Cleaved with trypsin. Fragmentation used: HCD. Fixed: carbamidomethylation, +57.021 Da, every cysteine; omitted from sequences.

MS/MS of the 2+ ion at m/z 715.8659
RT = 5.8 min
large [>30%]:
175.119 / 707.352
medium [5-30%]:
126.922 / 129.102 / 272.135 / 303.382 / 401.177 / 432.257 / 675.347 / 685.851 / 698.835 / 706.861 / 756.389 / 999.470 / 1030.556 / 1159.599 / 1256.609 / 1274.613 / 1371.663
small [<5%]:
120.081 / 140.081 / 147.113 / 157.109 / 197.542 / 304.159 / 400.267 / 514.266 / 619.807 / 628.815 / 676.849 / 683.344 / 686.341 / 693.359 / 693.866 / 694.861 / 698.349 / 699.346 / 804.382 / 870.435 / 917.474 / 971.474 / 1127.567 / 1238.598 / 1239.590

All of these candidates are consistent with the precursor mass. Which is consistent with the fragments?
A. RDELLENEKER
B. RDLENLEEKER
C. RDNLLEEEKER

The answer is A, RDELLENEKER. Count the b and y ions that match: 18 for A, 13 for B and 11 for C.

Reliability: very high
Assignments: 175.119 -> y1+, 304.159 -> y2+, 432.257 -> y3+, 675.347 -> y5+, 804.382 -> y6+, 917.474 -> y7+, 1030.556 -> y8+, 1159.599 -> y9+, 1274.613 -> y10+, 272.135 -> b2+, 401.177 -> b3+, 514.266 -> b4+, 756.389 -> b6+, 870.435 -> b7+, 999.470 -> b8+, 1127.567 -> b9+, 1256.609 -> b10+, 628.815 -> b10++, 157.109 -> y1-H2O+, 1238.598 -> b10-H2O+, 1239.590 -> b10-NH3+, 619.807 -> b10-H2O++, 971.474 -> a8+, 706.861 -> precursor-H2O++, 707.352 -> precursor-NH3++